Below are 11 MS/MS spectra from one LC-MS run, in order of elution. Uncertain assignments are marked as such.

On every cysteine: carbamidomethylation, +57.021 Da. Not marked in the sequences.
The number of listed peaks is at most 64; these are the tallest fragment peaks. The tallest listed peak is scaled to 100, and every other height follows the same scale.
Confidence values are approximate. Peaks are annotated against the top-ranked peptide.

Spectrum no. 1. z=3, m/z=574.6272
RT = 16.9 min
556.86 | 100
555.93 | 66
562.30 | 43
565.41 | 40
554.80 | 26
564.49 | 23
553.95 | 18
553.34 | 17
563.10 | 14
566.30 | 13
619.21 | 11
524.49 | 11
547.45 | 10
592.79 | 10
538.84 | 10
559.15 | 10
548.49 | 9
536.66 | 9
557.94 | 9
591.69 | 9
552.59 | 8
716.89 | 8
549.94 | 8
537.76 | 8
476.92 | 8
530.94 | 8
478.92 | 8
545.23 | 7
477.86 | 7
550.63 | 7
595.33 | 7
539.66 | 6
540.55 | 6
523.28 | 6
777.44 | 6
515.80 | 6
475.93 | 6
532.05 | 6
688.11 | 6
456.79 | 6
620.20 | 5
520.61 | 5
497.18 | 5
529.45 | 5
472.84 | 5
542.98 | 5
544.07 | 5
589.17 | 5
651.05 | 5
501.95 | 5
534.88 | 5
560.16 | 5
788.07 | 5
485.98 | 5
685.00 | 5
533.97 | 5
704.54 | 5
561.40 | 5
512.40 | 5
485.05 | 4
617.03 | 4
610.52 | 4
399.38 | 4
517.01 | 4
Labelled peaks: nothing assigned
Top candidate: no peptide assigned

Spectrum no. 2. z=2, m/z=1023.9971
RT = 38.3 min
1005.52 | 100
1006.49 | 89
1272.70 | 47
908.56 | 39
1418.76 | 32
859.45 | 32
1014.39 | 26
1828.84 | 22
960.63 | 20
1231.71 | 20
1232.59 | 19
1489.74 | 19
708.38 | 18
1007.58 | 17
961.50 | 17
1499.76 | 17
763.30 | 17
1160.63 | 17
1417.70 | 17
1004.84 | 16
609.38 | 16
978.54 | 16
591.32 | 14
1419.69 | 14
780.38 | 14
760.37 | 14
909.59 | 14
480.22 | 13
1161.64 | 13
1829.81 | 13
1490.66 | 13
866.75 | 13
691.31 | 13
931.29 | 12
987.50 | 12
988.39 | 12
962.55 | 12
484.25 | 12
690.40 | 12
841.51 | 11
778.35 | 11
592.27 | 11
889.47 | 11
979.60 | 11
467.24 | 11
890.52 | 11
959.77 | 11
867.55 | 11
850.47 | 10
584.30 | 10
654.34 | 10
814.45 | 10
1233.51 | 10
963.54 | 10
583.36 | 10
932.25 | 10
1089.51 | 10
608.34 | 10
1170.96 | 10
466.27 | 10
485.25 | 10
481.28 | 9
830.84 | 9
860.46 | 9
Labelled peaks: y8 889.47 | y9 960.63 | y10 1089.51 | y11 1160.63 | y12 1231.71 | y14 1417.70 | y16++ 780.38 | y18++ 866.75 | y19++ 931.29 | b9 814.45 | parent-H2O++ 1014.39 | y11 13C 1161.64
Top candidate: LAEATAAGEAAEAARDEAEAK picked at isotope +2 (confidence 0.90)

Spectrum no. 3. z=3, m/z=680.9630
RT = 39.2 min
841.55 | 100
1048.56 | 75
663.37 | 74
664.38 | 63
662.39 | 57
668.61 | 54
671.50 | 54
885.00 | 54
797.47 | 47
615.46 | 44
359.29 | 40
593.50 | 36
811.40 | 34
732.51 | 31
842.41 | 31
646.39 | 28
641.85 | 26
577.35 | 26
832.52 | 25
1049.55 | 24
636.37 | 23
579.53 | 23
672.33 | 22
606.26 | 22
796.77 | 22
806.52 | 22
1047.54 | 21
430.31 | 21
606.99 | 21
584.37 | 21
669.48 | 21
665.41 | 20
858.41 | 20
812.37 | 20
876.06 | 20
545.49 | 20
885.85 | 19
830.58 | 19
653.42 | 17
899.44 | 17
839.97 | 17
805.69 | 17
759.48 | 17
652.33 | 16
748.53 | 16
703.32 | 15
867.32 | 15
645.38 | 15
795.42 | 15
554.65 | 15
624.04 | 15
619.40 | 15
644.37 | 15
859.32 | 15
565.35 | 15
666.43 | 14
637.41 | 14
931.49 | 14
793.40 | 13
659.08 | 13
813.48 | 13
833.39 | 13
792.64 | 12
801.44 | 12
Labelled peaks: y3 359.29 | y4 430.31 | y5 577.35 | y7 811.40 | b9 899.44 | b13++ 615.46 | b15++ 732.51 | b17++ 841.55 | y6-H2O 646.39 | y7-H2O 793.40 | b18-H2O++ or y18-H2O++ 876.06 | y18++ or b18++ 885.00 | y7 13C 812.37
Top candidate: RDPAGDDGDGDSAFSFASPR picked at isotope +1 (confidence 0.90)

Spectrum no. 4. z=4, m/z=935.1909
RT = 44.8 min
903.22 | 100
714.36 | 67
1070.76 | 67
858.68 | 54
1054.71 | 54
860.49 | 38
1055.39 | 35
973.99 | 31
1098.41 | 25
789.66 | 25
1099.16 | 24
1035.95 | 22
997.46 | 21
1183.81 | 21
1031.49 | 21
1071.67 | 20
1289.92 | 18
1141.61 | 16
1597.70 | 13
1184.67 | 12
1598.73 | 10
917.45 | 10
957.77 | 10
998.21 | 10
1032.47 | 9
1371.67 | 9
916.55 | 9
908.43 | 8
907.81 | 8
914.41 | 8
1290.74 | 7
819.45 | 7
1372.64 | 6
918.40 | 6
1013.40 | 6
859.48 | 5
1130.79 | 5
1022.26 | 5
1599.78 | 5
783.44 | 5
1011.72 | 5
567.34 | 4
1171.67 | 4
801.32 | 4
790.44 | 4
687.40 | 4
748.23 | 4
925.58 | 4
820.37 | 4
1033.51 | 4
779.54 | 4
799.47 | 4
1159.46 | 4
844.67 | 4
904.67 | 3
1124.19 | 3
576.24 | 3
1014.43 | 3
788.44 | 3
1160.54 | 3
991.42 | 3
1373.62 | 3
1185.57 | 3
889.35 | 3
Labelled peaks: y12 1171.67 | y14++ 687.40 | y18++ 858.68 | y19++ 908.43 | y20++ 957.77 | y21++ 1022.26 | y22++ 1070.76 | y24++ 1183.81 | y24+++ 789.66 | y26++ 1289.92 | y26+++ 860.49 | y27+++ 903.22 | y29+++ 973.99 | y30+++ 997.46 | y31+++ 1035.95 | y32+++ 1054.71 | y33+++ 1098.41 | b5 576.24 | b7 748.23 | b8 819.45 | b10 1031.49 | b11 1159.46 | b13 1371.67 | b15 1597.70 | b15++ 799.47 | b19++ 1011.72 | b8-H2O 801.32 | b9-H2O 914.41 | y22+++ or y8-H2O 714.36 | b11-H2O or y34+++ 1141.61 | b8 13C 820.37 | b10 13C 1032.47 | b13 13C 1372.64 | b15 13C 1598.73
Top candidate: ADEEMGDALVKPDPEPEVVPSSASDPVKDEAAADAGK picked at isotope +1 (confidence 0.90)

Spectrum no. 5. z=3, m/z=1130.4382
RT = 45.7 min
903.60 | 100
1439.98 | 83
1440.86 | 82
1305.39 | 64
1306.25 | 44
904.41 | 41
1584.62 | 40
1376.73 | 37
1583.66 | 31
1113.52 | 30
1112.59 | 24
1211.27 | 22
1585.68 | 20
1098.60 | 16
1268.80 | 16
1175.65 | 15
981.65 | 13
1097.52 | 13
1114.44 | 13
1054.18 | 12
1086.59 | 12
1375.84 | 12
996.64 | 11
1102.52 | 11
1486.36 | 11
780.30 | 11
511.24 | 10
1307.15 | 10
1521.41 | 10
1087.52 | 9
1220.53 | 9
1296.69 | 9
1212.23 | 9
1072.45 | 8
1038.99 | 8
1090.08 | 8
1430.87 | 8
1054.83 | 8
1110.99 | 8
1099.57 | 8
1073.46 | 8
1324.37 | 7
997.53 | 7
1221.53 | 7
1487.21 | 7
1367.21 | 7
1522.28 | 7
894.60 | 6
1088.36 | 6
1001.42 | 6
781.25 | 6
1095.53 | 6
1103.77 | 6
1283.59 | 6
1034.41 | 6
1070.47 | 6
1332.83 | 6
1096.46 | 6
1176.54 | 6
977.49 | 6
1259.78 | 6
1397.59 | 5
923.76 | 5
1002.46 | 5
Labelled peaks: y9 977.49 | y12 1220.53 | y17++ 903.60 | y19++ 996.64 | y20++ 1054.18 | y25++ 1305.39 | y28++ 1439.98 | y29++ 1521.41 | b4 511.24 | b7 780.30 | b10 1097.52 | b11 1211.27 | b13 1397.59 | b15 1583.66 | b21++ 1113.52 | b7 13C 781.25 | b11 13C 1212.23 | y12 13C 1221.53
Top candidate: EFAYPGDPGYNADGEPDDEEGGEEEEEEAGGK picked at isotope +1 (confidence 0.55) / EFAYPGDPGYN[Deamidated]ADGEPDDEEGGEEEEEEAGGK (confidence 0.15) / something unlisted (confidence 0.30)

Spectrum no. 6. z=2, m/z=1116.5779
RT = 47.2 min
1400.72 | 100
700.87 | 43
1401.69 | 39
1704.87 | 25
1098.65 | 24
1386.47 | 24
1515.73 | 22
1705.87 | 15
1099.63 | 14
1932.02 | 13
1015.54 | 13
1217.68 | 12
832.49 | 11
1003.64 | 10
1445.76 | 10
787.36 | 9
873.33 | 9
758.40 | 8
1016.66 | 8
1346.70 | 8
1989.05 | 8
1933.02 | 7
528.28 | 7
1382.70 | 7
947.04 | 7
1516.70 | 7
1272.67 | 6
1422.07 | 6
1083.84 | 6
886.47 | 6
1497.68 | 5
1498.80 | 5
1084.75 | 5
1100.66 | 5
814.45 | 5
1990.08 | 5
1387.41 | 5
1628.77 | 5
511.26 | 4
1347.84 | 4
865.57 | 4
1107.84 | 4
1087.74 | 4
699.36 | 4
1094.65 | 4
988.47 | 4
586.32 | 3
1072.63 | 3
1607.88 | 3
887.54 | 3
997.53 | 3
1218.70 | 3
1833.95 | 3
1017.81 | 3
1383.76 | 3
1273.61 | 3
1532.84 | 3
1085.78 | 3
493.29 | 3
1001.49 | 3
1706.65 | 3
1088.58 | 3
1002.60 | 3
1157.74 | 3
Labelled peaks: y5 528.28 | y8 787.36 | y9 886.47 | y10 1015.54 | y14 1400.72 | y14++ 700.87 | y15 1515.73 | y15++ 758.40 | y16 1628.77 | y17++ 865.57 | y18++ 947.04 | y19++ 1003.64 | b7 832.49 | b11 1217.68 | b12 1346.70 | b13 1445.76 | b14 1532.84 | b16 1704.87 | b18 1932.02 | b19 1989.05 | y5-NH3 511.26 | y10-H2O 997.53 | y14-H2O 1382.70 | y15-H2O 1497.68 | b5-H2O 586.32 | b6-H2O 699.36 | b7-H2O 814.45 | parent-H2O++ 1107.84 | y9 13C 887.54 | y10 13C 1016.66 | b11 13C 1218.70 | b12 13C 1347.84 | y14 13C 1401.69 | y15-H2O 13C 1498.80 | y15 13C 1516.70 | b16 13C 1705.87 | b18 13C 1933.02 | b19 13C 1990.08
Top candidate: LLLYTLN[Deamidated]GGRDEVSGDQVGPK (confidence 0.99)

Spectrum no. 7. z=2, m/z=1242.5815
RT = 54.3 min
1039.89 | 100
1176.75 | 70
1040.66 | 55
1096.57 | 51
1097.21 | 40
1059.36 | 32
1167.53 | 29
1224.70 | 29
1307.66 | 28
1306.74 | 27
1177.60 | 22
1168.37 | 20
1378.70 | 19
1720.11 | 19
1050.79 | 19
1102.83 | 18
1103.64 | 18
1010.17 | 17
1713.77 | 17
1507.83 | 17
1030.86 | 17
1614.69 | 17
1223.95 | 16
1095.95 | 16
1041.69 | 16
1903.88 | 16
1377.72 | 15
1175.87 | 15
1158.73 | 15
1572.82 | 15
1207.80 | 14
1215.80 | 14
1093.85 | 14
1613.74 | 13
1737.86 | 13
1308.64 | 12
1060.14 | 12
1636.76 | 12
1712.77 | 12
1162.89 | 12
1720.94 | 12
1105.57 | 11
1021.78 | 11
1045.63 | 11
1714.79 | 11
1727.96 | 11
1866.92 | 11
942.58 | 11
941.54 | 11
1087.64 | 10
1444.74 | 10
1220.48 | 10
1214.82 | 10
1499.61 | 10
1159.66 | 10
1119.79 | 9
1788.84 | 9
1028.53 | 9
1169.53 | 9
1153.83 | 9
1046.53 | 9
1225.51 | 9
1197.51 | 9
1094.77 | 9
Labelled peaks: y12 1306.74 | y13 1377.72 | b9 1105.57 | b10 1176.75 | b19++ 1059.36 | b9-H2O 1087.64 | b10-H2O 1158.73 | b11-H2O 1215.80 | y19++ or y9 1039.89 | b10 13C 1177.60
Top candidate: YQLPDETEEAGPLKSEDDVSFL picked at isotope +2 (confidence 0.60) / YQ[Deamidated]LPDETEEAGPLKSEDDVSFL picked at isotope +1 (confidence 0.10) / something unlisted (confidence 0.30)

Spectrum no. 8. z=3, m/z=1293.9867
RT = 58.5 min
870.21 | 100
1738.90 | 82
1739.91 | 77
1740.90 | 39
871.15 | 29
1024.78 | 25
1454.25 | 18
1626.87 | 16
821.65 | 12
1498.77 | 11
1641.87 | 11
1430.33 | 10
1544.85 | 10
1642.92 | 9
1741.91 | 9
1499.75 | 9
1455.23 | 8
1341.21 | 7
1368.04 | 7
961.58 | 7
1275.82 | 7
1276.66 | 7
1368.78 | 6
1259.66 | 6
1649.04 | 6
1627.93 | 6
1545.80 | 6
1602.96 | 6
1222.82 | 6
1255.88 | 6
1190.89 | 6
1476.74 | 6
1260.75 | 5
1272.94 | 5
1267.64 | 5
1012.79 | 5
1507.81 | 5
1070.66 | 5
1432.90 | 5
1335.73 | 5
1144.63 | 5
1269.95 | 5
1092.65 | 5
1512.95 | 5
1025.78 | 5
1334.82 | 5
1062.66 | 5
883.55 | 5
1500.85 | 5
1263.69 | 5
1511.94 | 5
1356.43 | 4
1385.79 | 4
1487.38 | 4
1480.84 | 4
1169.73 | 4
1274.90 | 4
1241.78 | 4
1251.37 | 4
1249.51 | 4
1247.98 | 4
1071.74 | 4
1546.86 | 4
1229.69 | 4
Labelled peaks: y9 1092.65 | y11 1334.82 | y13 1544.85 | y14 1641.87 | y14++ 821.65 | y15 1738.90 | y15++ 870.21 | y21++ 1190.89 | y24++ 1368.04 | y26++ 1454.25 | b10 1144.63 | b12 1385.79 | b13 1498.77 | b19++ 1070.66 | b23++ 1272.94 | b13-H2O 1480.84 | b13 13C 1499.75 | y13 13C 1545.80 | y14 13C 1642.92 | y15 13C 1739.91
Top candidate: FVGMMQYDGDLKLPANFLVPPPLIEHVSGEYLCK picked at isotope +2 (confidence 0.80) / FVGMMQYDGDLKLPAN[Deamidated]FLVPPPLIEHVSGEYLCK picked at isotope +1 (confidence 0.10)

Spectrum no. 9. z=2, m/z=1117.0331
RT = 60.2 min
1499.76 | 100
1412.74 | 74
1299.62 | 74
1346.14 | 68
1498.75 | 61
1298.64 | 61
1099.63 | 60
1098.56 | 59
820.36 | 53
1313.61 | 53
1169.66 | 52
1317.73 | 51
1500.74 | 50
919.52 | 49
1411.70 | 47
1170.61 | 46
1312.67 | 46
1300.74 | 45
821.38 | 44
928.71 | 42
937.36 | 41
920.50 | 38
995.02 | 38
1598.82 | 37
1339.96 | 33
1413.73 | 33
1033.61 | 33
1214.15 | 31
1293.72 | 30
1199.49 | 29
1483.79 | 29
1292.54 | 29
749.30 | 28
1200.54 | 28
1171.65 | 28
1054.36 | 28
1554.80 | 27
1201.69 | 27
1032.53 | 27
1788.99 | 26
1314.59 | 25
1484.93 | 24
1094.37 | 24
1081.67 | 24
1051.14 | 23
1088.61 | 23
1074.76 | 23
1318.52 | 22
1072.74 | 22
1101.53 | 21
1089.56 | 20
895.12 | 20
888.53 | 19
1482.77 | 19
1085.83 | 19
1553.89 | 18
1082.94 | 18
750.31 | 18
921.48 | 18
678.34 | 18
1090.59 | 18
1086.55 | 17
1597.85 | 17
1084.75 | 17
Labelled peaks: y6 678.34 | y7 749.30 | y9 919.52 | y10 1032.53 | y11 1169.66 | y12 1298.64 | y13 1411.70 | y14 1498.75 | y15 1597.85 | b10 1199.49 | b11 1312.67 | b13 1482.77 | b14 1553.89 | y8 or b7 820.36 | y11 13C 1170.61 | b10 13C 1200.54
Top candidate: WGDQFVSIEHLVAAMAEDGR picked at isotope +2 (confidence 0.80) / WGDQ[Deamidated]FVSIEHLVAAMAEDGR picked at isotope +1 (confidence 0.20)

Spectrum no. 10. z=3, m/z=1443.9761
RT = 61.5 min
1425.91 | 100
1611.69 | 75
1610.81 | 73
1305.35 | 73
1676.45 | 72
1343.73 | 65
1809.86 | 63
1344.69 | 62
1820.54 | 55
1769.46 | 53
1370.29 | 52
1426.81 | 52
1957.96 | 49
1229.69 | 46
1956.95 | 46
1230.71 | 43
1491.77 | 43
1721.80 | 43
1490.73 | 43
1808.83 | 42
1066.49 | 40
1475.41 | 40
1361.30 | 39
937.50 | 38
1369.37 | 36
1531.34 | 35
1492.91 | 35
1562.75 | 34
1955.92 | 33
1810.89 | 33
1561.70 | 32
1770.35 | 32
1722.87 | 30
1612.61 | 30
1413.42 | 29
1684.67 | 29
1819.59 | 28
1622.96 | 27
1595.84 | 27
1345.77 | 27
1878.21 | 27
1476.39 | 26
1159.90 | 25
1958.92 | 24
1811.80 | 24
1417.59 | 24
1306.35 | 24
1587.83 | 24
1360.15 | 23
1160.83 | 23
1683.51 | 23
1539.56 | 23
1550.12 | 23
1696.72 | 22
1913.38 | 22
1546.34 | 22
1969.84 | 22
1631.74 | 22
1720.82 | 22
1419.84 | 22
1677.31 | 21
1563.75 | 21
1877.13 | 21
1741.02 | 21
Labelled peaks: y9 937.50 | y10 1066.49 | y11 1229.69 | y12 1344.69 | y13 1491.77 | y14 1562.75 | y16 1809.86 | y17 1956.95 | y23++ 1305.35 | y29++ 1676.45 | y30++ 1741.02 | y31++ 1769.46 | y35+++ 1343.73 | b26++ 1550.12 | b27++ 1631.74 | b27-H2O++ 1622.96 | y11 13C 1230.71 | y12 13C 1345.77 | y14 13C 1563.75 | y16 13C 1810.89 | y17 13C 1957.96
Top candidate: LWDCDTGECLQVLEGHTDEIFSCAFN[Deamidated]YEGDFIITGSK picked at isotope +2 (confidence 0.45) / LWDCDTGECLQ[Deamidated]VLEGHTDEIFSCAFNYEGDFIITGSK picked at isotope +2 (confidence 0.25) / LWDCDTGECLQVLEGHTDEIFSCAFNYEGDFIITGSK picked at isotope +3 (confidence 0.20)

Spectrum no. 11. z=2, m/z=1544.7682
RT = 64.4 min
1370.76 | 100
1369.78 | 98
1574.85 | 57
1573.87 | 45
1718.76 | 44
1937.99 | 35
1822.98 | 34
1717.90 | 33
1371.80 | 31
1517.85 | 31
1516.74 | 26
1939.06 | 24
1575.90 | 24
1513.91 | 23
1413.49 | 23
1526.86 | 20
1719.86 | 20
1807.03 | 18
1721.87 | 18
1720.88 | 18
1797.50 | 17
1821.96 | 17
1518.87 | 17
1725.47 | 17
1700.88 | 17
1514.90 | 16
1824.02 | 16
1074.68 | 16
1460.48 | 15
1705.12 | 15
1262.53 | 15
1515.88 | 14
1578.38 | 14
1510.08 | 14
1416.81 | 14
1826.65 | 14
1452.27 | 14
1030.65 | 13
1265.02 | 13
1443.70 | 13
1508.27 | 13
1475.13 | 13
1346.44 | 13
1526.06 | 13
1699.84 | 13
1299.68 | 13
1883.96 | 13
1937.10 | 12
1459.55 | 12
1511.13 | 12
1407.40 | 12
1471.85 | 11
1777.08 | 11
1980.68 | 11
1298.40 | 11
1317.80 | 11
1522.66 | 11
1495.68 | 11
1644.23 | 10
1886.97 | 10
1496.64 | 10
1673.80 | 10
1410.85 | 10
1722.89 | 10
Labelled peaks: y9 1030.65 | y12 1369.78 | y13 1516.74 | y14 1573.87 | y15 1720.88 | y16 1821.96 | y17 1937.10 | y27++ 1508.27 | b16 1717.90 | b14-H2O 1495.68 | b16-H2O 1699.84 | y12 13C 1370.76 | b14-H2O 13C 1496.64 | y13 13C 1517.85 | b16-H2O 13C 1700.88 | b16 13C 1718.76 | y15 13C 1721.87
Top candidate: AIAGPDAFMLYDTFGFPLELTQELAEAR picked at isotope +2 (confidence 0.90)

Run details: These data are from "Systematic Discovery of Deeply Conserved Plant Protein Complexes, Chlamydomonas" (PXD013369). The origin of the sample is Chlamydomonas reinhardtii. The protease used was trypsin. Which fragmentation method? CID. Fragment tolerance: 0.5 m/z.